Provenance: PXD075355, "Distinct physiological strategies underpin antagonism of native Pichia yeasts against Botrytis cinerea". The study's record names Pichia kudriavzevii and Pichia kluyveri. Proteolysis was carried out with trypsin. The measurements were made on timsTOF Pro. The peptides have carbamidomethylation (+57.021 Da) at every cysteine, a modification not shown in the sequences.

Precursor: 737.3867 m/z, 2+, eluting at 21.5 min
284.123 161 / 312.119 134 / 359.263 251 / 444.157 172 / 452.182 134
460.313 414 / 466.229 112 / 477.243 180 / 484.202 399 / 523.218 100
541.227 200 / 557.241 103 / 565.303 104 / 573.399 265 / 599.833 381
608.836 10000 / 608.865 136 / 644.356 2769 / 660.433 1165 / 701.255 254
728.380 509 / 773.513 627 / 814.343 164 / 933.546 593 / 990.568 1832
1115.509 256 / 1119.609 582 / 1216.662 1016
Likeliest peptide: ADAPEGCLSLTLVK
Posterior probability: 99%
Formula: C63H108N16O22S
Calculated mass: 1472.7545 Da
Share of listed intensity explained: 97%
Source protein: Cell wall protein RHD3 (BOH78_0637, A0A099P556)
Protein positions: 139-152
Organism: Pichia kudriavzevii
Observed mass: 1472.759 Da
Annotation:
284.123 int DAP
359.263 y3
444.157 int PEGC
460.313 y4
484.202 b5
523.218 b6-H2O
541.227 b6
557.241 int PEGCL
573.399 y5
599.833 y11-H2O^2
608.836 y11^2
644.356 y12^2
660.433 y6
701.255 b7
728.380 precursor-H2O^2
773.513 y7
814.343 b8
933.546 y8
990.568 y9
1115.509 b11
1119.609 y10
1216.662 y11